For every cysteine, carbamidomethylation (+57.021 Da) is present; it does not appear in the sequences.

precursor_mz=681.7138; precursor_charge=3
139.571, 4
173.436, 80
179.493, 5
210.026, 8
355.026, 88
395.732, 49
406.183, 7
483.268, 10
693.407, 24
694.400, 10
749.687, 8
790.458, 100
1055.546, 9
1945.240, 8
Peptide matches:
- VVNQGTLLDDVVPPINPPR: 60%
Observed mass: 2042.120 Da
Matched peaks:
y4	483.268
y6 +PI	693.407
y7 +P	790.458
y7(2+)	395.732
b10	1055.546

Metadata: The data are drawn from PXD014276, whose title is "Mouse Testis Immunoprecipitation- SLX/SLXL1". Sample: Mus musculus. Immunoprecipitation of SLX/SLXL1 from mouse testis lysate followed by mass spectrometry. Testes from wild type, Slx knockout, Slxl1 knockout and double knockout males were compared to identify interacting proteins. The sample: material: testis lysate; treatment: SLX/SLXL1 antibody immunoprecipitation. Protein cleavage by trypsin. The method of fragmentation was HCD.